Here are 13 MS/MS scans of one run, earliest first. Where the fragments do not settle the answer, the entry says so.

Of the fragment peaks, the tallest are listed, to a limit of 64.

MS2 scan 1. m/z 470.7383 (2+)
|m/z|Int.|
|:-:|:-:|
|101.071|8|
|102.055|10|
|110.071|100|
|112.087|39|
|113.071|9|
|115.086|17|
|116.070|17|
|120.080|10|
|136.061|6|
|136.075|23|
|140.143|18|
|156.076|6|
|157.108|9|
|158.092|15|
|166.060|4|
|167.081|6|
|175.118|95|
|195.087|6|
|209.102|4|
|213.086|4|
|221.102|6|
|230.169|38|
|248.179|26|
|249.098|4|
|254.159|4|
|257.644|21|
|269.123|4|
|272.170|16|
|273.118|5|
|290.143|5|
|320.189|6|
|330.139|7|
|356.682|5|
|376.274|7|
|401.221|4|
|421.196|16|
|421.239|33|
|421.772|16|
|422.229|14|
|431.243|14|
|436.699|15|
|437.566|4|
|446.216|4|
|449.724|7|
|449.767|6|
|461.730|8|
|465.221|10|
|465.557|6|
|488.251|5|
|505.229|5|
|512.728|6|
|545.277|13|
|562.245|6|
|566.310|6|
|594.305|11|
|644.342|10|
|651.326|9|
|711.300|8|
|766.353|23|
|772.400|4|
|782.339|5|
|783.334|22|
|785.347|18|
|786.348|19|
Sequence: (tmt)-GSGYGDR (0.25)
What each peak is:
ion	m/z
imm. R-NH3	112.09
imm. Y	136.08
y1-H2O	157.11
y1-NH3	158.09
y1	175.12
whole tag	230.17
y2-NH3	273.12
y2	290.14
y3-NH3	330.14
b3	431.24
p-H2O^2	461.73
a4	566.31
b4	594.31
b5	651.33
b6	766.35

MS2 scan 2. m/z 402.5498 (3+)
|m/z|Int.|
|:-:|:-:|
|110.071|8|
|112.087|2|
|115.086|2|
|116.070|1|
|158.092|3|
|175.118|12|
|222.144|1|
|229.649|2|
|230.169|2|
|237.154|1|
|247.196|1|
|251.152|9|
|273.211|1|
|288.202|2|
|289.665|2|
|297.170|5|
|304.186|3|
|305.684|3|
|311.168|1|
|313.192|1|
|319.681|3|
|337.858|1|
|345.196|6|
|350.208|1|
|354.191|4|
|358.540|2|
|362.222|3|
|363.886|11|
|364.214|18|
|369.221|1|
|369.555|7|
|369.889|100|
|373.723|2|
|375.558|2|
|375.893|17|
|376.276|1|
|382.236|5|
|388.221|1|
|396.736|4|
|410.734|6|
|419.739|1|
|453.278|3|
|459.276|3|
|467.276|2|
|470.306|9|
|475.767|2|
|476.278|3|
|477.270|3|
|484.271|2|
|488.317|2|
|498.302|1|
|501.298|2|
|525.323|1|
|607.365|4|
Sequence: (tmt)-DRHS(ph)LIR (0.85)
Chemical formula: C45[13C]4H86N16[15N]O16P
Precursor error: -0.4 ppm
Species: Danio rerio
Order not fixed by the main ion series: S4-L5
What each peak is:
ion	m/z
imm. H	110.07
imm. R-NH3	112.09
y1-NH3	158.09
y1	175.12
whole tag	230.17
b2^2	251.15
y2	288.20
y5-H3PO4^2	304.19
b3-NH3^2	311.17
b3^2	319.68
b1	345.20
b4-H3PO4^2	354.19
p-H3PO4^3	369.89
y6-H3PO4^2	382.24
b5-H3PO4^2	410.73
b6-H3PO4^2	467.28
y4-H3PO4	470.31
b2-NH3	484.27
b2	501.30
y5-H3PO4	607.37

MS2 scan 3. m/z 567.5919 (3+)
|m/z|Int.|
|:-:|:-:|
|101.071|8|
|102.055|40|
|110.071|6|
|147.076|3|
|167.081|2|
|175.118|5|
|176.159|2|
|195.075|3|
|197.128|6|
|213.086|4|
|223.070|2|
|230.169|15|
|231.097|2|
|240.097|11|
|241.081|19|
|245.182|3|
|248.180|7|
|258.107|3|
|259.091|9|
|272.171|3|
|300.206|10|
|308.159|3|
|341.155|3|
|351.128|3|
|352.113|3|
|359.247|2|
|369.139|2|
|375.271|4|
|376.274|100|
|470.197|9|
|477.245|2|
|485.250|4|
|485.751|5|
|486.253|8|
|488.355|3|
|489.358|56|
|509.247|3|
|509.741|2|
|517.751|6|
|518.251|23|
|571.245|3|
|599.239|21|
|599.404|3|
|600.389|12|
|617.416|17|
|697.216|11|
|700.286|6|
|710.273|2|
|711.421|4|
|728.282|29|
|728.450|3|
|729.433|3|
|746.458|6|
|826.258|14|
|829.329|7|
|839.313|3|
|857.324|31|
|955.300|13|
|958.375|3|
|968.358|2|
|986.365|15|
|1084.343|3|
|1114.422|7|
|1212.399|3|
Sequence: (tmt)-S(ph)S(ph)DFEEQLK(tmt) (0.55)
What each peak is:
ion	m/z
imm. Q	101.07
imm. E	102.06
whole tag	230.17
int EE-CO	231.10
int EQ-H2O	240.10
int EE-H2O	241.08
y2^2	245.18
int EQ	258.11
int EE	259.09
y1-NH3	359.25
y1	376.27
y2	489.36
y3-H2O	599.40
y3-NH3	600.39
y3	617.42
b4-H3PO4	728.28
y4-H2O	728.45
y4-NH3	729.43
y4	746.46
b4	826.26
b5-H3PO4	857.32
b5	955.30
b6-H3PO4	986.37
b6	1084.34
b7-H3PO4	1114.42
b7	1212.40

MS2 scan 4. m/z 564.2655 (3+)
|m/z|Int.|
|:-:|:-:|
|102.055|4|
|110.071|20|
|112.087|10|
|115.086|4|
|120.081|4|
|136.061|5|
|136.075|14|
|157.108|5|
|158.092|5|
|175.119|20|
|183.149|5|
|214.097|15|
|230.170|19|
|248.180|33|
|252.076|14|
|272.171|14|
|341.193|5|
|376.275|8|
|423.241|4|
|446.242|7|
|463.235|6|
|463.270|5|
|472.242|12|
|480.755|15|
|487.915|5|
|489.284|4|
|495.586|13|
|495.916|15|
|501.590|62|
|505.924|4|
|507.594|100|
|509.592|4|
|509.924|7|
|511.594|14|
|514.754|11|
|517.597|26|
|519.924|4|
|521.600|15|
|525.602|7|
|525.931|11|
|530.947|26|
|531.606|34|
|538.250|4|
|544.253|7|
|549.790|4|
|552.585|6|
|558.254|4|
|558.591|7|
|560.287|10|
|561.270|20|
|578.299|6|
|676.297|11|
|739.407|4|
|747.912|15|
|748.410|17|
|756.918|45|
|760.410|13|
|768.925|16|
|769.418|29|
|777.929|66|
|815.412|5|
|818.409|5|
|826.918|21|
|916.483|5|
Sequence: none found

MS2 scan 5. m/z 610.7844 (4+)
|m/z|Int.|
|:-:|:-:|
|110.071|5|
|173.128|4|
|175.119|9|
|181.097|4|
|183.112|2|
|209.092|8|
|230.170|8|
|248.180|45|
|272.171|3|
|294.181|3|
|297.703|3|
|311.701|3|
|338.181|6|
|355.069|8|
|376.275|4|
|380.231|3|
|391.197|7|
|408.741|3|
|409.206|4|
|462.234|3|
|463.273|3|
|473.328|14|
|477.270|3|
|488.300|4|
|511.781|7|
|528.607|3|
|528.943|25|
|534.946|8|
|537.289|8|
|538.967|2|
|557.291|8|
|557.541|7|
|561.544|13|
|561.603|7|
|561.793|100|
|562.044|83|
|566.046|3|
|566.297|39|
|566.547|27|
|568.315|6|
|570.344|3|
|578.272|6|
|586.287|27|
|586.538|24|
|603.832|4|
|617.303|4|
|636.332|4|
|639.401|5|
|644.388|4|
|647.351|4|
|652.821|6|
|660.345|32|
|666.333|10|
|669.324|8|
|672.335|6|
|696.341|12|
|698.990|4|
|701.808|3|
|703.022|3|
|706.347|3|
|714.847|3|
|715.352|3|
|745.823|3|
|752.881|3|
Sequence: not identified

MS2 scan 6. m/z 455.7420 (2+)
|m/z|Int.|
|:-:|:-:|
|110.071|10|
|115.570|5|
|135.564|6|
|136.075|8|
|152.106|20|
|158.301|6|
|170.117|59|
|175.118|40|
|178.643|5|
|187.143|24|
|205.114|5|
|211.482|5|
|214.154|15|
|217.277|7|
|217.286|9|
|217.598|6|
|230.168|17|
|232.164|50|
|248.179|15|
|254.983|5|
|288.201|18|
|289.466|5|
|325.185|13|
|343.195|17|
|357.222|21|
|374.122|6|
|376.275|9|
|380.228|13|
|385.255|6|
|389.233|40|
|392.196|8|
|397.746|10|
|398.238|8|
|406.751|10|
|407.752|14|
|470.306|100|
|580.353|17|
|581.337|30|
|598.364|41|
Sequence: no reliable match

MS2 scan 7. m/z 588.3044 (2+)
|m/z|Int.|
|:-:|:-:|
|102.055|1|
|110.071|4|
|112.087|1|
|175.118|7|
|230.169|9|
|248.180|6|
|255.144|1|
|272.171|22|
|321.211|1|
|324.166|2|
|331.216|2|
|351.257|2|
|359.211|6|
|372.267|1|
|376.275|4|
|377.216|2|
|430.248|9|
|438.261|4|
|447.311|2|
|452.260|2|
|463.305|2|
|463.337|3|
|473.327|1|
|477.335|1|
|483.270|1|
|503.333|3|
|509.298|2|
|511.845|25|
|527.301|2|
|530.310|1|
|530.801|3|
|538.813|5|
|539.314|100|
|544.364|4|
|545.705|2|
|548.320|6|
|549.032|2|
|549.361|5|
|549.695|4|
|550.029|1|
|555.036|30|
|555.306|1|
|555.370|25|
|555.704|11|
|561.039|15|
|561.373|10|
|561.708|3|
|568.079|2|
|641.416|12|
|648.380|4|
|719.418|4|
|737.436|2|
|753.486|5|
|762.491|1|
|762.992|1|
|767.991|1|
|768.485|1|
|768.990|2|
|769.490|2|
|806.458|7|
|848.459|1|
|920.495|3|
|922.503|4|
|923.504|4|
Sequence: (tmt)-EAPPLS(ph)PR (0.85)
Chemical formula: C46[13C]4H84N12[15N]O17P
Precursor error: -0.7 ppm
Species: Danio rerio
Order not fixed by the main ion series: P4-L5
What each peak is:
ion	m/z
imm. E	102.06
imm. R-NH3	112.09
y1	175.12
whole tag	230.17
y2-NH3	255.14
y2	272.17
a1	331.22
b1	359.21
b2	430.25
b3	527.30
p-H3PO4^2	539.31
y6-H3PO4	648.38
b5	737.44
b6-H3PO4	806.46

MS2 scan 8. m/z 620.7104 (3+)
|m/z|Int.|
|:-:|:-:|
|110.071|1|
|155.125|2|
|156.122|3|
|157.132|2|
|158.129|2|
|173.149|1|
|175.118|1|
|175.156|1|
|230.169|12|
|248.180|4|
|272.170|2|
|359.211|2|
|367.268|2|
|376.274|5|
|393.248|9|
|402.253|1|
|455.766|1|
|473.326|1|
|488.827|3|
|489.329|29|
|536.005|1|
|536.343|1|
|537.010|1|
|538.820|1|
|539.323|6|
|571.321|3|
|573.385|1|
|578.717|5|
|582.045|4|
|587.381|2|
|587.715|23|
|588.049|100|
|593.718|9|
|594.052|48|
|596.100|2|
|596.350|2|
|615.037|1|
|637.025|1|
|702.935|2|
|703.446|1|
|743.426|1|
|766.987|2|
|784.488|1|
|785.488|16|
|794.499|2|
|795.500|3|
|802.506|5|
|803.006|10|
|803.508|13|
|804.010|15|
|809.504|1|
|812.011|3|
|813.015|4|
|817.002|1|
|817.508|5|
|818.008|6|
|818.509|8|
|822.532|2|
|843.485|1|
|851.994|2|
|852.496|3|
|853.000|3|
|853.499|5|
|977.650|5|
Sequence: (tmt)-EK(tmt)S(ph)PFK(tmt)K(tmt) (0.55)
What each peak is:
ion	m/z
whole tag	230.17
b1	359.21
y2^2	367.27
y1	376.27
b3-H3PO4^2	393.25
y4^2	489.33
p-H3PO4^3	588.05
p-NH3^3	615.04
b3-H3PO4	785.49
y4	977.65

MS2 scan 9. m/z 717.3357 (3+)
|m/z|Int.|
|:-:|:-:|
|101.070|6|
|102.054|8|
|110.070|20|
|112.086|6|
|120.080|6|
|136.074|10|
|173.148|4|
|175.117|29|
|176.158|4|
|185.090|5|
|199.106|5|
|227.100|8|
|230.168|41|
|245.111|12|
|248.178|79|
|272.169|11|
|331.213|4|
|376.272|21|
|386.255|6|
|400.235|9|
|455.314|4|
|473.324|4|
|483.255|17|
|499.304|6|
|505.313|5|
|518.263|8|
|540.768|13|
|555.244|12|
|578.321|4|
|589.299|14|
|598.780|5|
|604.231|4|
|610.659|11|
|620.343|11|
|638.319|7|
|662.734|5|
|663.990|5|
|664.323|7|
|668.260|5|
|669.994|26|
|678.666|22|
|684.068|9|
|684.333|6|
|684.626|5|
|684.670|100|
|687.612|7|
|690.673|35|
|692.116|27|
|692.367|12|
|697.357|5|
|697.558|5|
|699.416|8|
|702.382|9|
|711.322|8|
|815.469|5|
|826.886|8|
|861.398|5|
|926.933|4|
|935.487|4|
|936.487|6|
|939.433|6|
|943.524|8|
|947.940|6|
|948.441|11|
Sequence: unknown

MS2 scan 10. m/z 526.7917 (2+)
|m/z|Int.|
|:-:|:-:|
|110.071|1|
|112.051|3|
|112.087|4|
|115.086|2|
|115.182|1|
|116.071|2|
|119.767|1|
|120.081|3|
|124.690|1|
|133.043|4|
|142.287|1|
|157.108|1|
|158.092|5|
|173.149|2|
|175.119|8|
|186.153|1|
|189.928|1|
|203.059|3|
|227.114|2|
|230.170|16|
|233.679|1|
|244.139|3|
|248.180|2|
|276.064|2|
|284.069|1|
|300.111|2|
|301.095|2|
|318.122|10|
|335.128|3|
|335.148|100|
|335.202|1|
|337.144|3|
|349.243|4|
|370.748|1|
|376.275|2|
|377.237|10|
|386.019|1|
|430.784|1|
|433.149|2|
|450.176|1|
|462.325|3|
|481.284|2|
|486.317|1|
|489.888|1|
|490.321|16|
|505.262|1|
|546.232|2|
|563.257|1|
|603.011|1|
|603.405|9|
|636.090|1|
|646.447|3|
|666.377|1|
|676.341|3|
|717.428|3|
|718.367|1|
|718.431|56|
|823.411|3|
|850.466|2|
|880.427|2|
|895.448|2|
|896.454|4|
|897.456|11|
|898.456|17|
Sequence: unknown

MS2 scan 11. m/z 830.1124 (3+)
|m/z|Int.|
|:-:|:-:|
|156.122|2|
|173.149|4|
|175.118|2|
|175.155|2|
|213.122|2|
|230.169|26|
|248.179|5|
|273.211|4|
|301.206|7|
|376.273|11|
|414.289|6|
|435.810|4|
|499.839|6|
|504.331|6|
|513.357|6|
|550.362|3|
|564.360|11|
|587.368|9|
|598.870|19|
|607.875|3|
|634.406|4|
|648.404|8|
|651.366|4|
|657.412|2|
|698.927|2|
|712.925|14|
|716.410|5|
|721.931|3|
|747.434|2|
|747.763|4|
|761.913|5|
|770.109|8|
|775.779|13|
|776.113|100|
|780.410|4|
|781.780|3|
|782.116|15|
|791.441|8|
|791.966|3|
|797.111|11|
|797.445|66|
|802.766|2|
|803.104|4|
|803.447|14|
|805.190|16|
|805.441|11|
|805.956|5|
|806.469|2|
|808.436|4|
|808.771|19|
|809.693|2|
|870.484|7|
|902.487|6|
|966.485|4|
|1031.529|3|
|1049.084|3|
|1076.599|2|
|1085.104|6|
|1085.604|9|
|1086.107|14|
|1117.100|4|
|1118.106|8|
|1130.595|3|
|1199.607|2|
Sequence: no reliable match

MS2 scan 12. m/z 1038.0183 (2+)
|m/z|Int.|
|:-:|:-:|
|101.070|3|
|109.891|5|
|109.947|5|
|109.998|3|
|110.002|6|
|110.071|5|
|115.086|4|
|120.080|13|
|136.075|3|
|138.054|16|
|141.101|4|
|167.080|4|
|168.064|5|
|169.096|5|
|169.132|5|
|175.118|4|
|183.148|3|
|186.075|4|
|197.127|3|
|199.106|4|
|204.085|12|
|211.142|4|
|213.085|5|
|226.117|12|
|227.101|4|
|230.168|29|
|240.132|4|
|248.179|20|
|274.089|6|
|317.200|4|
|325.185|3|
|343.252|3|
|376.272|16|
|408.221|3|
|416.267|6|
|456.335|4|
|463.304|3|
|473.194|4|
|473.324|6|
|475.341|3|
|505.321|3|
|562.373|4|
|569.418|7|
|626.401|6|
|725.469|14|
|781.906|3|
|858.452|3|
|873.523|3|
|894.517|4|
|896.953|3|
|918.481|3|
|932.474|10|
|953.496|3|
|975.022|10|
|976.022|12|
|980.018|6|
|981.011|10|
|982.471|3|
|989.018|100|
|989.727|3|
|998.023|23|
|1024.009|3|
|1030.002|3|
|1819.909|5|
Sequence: no confident match

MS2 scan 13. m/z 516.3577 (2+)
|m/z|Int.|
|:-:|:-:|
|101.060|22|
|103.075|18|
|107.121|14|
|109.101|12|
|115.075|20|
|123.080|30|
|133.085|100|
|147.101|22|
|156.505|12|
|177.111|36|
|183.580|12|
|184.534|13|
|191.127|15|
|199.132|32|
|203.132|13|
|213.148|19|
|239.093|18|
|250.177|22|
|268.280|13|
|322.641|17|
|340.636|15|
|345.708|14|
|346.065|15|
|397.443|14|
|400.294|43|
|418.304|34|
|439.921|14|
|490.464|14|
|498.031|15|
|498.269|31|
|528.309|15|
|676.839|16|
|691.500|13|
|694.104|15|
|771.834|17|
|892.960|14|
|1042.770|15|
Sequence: unassigned

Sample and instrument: The sample derives from Danio rerio. Sample conditions: material: liver; extract: IMAC phosphopeptide enrichment; tmt mix: wild type and elovl6 knockout livers. The peptides result from digestion with trypsin. MS/MS on Q Exactive Plus, fragmentation by HCD.